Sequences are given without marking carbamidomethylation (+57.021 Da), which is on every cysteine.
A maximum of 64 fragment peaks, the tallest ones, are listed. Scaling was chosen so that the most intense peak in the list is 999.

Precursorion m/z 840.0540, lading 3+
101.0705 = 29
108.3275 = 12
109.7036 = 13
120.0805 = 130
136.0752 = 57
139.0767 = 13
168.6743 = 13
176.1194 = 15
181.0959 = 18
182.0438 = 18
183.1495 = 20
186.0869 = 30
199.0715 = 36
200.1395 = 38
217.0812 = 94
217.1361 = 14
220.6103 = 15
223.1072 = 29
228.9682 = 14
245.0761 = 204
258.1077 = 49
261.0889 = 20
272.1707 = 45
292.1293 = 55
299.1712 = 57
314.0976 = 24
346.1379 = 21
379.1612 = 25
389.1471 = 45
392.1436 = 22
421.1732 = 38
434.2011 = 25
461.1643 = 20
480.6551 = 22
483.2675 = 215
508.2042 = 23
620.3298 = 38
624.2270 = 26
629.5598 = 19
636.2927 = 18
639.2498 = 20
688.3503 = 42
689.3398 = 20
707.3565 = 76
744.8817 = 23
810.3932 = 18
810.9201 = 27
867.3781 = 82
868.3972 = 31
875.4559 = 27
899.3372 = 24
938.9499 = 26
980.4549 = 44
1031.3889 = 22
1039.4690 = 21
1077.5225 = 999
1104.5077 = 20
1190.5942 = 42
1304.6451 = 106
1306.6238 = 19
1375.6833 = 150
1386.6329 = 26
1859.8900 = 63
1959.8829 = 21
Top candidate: DEFSYQEMIANLPLCSHPNPR
Estimated probability: 99%
Modifications: only the fixed ones
Error: -0.6 ppm
Bonds covered: 15 of 20
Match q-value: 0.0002
Residues the ladder does not order: D1-E2, S4-Y5, Q6-E7, P18-N19, P20-R21
Peak labels: 272.17 (y2), 483.27 (y4), 620.33 (y5), 707.36 (y6), 867.38 (y7), 434.20 (y7 2+), 980.45 (y8), 1077.52 (y9), 1190.59 (y10), 1304.65 (y11), 1375.68 (y12), 688.35 (y12 2+), 744.88 (y13 2+), 938.95 (y16 2+), 245.08 (b2), 392.14 (b3), 899.34 (b7), 689.34 (y6-H2O), 1859.89 (y16-NH3), 461.16 (b4-H2O), 624.23 (b5-H2O), 217.08 (a2), 186.09 (internal-AN), 258.11 (internal-QE), 261.09 (internal-EM), 292.13 (internal-YQ), 299.17 (internal-IAN), 379.16 (internal-SYQ), 389.15 (internal-QEM), 421.17 (internal-YQE), 508.20 (internal-SYQE), 101.07 (immonium Q), 120.08 (immonium F), 136.08 (immonium Y)

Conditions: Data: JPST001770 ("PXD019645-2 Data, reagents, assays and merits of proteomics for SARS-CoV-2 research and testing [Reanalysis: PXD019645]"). The peptides come from proteins digested with trypsin. Data acquired on Orbitrap Fusion Lumos.